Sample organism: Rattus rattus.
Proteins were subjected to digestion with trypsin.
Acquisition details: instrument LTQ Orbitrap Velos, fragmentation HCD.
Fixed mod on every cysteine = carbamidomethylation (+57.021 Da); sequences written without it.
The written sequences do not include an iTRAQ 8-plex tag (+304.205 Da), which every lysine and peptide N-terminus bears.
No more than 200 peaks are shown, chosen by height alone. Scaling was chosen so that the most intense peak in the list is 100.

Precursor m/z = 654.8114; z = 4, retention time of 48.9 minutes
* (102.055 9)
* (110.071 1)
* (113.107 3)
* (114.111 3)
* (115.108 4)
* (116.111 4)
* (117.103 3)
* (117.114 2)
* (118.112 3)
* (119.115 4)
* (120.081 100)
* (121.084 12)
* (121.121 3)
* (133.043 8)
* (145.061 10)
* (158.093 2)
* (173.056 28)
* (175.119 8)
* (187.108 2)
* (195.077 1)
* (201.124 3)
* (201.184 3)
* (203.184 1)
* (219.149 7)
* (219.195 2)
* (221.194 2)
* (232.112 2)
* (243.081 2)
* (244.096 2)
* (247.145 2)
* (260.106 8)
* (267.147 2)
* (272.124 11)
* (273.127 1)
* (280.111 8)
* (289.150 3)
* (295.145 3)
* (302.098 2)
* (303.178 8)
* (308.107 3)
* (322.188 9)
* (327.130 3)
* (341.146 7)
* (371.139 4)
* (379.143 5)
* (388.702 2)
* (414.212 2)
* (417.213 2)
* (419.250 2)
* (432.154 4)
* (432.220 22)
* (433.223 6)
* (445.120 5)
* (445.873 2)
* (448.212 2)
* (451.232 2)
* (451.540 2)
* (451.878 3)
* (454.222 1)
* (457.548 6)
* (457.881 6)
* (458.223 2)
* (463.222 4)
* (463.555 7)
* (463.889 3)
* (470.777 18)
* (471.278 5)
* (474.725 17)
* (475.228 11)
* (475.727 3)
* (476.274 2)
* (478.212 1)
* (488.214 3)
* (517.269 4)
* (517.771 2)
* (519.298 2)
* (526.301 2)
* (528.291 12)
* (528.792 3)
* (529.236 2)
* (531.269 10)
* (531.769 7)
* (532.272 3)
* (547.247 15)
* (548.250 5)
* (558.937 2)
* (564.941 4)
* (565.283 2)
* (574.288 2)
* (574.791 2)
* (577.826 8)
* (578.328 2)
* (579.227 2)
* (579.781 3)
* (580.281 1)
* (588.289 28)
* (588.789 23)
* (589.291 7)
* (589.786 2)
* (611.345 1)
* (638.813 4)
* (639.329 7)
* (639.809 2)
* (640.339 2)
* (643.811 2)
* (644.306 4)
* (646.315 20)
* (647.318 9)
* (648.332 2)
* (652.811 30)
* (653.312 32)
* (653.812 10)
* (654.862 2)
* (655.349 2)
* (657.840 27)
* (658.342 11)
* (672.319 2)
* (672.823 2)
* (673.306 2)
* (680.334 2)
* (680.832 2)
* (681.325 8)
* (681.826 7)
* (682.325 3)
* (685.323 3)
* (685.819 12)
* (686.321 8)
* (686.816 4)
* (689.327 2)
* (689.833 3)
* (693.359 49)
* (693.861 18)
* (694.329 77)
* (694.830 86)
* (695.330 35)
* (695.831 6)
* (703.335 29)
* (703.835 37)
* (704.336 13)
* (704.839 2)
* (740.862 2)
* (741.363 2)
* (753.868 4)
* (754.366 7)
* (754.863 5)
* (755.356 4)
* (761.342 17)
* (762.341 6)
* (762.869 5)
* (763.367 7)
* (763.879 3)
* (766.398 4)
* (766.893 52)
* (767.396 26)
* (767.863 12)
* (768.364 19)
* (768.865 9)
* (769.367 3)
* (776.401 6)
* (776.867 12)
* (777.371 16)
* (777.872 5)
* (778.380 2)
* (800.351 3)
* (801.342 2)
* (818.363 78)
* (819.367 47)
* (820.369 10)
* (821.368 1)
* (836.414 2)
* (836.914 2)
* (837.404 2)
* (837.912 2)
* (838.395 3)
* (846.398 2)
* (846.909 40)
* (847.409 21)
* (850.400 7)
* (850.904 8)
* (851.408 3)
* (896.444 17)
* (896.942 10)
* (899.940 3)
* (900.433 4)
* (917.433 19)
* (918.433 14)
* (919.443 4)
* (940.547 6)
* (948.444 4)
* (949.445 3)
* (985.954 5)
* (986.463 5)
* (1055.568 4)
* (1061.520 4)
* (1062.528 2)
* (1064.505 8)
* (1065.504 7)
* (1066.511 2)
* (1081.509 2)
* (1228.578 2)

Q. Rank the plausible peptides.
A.
- NGYHGDLNETFFVGDVDEGAR	almost certain

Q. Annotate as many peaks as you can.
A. 175.12: y1; 303.18: y3; 432.22: y4; 547.25: y5; 646.32: y6; 761.34: y7; 818.36: y8; 917.43: y9; 1064.51: y10; 419.25: b1; 476.27: b2; 776.40: b4; 388.70: b4^2+; 417.21: b5^2+; 948.44: b6; 474.73: b6^2+; 1061.52: b7; 531.27: b7^2+; 588.29: b8^2+; 652.81: b9^2+; 703.34: b10^2+; 776.87: b11^2+; 850.40: b12^2+; 899.94: b13^2+; 985.95: b15^2+; 158.09: y1-NH3; 414.21: y4-H2O; 529.24: y5-H2O; 800.35: y8-H2O; 801.34: y8-NH3; 579.78: b8-NH3^2+; 643.81: b9-H2O^2+; 644.31: b9-NH3^2+; 694.33: b10-H2O^2+; 694.83: b10-NH3^2+; 767.86: b11-H2O^2+; 768.36: b11-NH3^2+; 611.35: a3; 145.06: internal GD-CO; 173.06: internal GD; 219.15: internal FV-CO; 244.10: internal NE; 247.15: internal FV; 267.15: internal FF-CO; 272.12: internal VGD; 295.15: internal FF; 302.10: internal DEG; 451.23: internal FFVG; 458.22: internal LNET; 102.06: immonium E; 110.07: immonium H; 113.11: reporter ion; 114.11: reporter ion; 115.11: reporter ion; 116.11: reporter ion; 117.10: reporter ion; 117.11: reporter ion; 118.11: reporter ion; 119.12: reporter ion; 121.12: reporter ion; 273.13: internal VGD 13C; 433.22: y4 13C; 475.23: b6^2+ 13C; 475.73: b6^2+ 13C2; 531.77: b7^2+ 13C; 532.27: b7^2+ 13C2; 548.25: y5 13C; 580.28: b8-NH3^2+ 13C; 588.79: b8^2+ 13C; 589.29: b8^2+ 13C2; 589.79: b8^2+ 13C3; 647.32: y6 13C; 648.33: y6 13C2; 653.31: b9^2+ 13C; 653.81: b9^2+ 13C2; 695.33: b10-NH3^2+ 13C; 695.83: b10-NH3^2+ 13C2; 703.84: b10^2+ 13C; 704.34: b10^2+ 13C2; 704.84: b10^2+ 13C3; 762.34: y7 13C; 768.87: b11-NH3^2+ 13C; 769.37: b11-NH3^2+ 13C2; 777.37: b11^2+ 13C; 777.87: b11^2+ 13C2; 778.38: b11^2+ 13C3; 819.37: y8 13C; 820.37: y8 13C2; 821.37: y8 13C3; 850.90: b12^2+ 13C; 851.41: b12^2+ 13C2; 900.43: b13^2+ 13C; 918.43: y9 13C; 919.44: y9 13C2; 949.45: b6 13C; 986.46: b15^2+ 13C; 1062.53: b7 13C; 1065.50: y10 13C; 1066.51: y10 13C2

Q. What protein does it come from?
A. Methionine aminopeptidase (Metap1, D3ZE72, Rattus norvegicus), residues 258 to 278.

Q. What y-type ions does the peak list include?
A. y1, y3, y4, y5, y6, y7, y8, y9 and y10.